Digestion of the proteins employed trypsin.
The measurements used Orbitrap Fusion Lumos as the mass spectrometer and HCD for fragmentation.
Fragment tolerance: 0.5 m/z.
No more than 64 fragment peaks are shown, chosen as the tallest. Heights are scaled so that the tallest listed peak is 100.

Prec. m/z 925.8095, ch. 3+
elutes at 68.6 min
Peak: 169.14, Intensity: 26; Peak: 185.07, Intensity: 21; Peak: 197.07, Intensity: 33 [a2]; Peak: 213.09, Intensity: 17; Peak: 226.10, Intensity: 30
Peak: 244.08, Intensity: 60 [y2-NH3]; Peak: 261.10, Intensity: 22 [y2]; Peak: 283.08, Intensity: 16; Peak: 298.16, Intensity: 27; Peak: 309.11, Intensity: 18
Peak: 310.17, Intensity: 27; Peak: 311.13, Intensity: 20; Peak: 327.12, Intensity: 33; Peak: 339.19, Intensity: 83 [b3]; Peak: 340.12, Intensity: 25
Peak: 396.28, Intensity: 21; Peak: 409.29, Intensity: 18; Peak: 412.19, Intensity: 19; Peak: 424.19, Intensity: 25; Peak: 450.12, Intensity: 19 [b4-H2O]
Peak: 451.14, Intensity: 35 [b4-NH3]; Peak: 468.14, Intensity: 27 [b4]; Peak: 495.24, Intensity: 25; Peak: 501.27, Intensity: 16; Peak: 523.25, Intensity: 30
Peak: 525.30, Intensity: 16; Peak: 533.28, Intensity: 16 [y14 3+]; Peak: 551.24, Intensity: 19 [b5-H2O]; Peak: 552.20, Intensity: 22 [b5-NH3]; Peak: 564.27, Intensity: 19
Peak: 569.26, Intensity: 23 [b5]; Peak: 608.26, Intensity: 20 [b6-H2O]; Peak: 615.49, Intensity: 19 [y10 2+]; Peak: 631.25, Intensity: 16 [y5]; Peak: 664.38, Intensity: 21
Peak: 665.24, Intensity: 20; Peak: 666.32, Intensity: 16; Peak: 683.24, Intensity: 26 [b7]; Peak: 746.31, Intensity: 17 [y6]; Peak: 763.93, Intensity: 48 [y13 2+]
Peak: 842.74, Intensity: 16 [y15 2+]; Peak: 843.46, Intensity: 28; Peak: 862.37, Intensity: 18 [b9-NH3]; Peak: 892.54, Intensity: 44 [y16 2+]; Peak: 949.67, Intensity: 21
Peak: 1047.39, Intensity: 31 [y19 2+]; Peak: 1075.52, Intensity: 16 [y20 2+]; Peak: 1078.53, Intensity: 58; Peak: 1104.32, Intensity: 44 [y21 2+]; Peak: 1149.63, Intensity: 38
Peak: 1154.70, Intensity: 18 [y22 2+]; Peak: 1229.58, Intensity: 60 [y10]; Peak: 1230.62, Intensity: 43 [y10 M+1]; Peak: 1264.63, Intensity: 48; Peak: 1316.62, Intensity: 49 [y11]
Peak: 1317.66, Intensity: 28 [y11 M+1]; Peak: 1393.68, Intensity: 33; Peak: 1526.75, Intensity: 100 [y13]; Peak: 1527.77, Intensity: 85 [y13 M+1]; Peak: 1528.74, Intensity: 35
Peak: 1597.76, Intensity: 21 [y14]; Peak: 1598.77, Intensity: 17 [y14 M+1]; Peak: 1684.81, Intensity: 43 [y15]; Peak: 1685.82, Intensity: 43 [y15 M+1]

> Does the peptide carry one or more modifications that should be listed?
Modified: yes (cyclisation to pyroglutamate on the N-terminus).

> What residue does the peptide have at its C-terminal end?
Lysine, symbol K.

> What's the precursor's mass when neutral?
The m/z less the proton mass (1.00728), all multiplied by 3, is 2774.407 Da.

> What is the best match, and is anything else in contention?
(-17.03)-QLNETGGPVLVSAPISPEEQDKLENK
Confidence: 0.99
Alternative assignments: none close

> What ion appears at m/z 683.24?
Ion b7 is the peak at m/z 683.24: the first 7 residues (QLNETGG), charge 1+.

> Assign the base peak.
The peak at m/z 1526.75 belongs to y13, i.e. the last 13 residues (PISPEEQDKLENK), charge 1+.